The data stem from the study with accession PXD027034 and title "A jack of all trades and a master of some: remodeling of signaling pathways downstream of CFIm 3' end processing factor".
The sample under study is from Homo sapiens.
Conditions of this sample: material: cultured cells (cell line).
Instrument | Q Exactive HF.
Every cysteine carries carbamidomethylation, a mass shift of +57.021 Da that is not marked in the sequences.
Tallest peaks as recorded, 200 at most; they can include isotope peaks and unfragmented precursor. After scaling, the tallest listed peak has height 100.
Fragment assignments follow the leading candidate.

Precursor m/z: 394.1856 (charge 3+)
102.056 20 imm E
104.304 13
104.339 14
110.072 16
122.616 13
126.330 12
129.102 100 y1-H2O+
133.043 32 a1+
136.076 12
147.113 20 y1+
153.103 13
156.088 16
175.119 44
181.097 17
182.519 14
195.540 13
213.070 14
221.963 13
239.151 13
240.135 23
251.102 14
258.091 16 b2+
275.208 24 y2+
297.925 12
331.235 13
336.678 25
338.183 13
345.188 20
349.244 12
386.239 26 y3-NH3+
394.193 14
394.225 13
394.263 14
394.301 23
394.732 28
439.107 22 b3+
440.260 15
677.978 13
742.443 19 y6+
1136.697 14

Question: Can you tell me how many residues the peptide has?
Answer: It has 9 residues.

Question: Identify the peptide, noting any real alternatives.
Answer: CPT(+79.97)PEIQKK
Certainty: 99%
Close rivals: none in contention

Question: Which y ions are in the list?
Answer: y1, y2 and y6.